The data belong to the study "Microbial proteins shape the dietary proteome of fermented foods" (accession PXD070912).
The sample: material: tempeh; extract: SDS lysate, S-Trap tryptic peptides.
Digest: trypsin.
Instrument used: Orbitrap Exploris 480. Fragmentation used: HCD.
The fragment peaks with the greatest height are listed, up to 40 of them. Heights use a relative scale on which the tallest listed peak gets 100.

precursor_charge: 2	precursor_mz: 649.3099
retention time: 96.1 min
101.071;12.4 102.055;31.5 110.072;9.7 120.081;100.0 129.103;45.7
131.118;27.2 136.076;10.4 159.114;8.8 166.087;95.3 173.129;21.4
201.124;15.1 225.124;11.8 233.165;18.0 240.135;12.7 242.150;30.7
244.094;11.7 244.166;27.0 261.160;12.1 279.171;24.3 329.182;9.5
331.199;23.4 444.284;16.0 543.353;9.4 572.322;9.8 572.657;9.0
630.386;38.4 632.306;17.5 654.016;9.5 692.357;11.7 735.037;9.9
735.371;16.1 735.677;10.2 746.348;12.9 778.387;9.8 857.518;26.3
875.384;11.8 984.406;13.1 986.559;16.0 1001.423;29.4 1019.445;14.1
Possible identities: {"LFDQQNEGSIF": 0.99}
Mods: none
Formula: C58H84N14O20
Monoisotopic mass: 1296.5986 Da
Precursor mass error: +5.1 ppm
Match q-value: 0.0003
Peptide ends: one end was not made by the enzyme
Order not shown by the fragments: L1-F2, D3-Q5, G8-S9
Assigned peaks:
- 166.087: y1
- 279.171: y2
- 261.160: b2
- 632.306: b5
- 746.348: b6
- 875.384: b7
- 1019.445: b9
- 233.165: a2
- 101.071: imm Q
- 102.055: imm E
- 120.081: imm F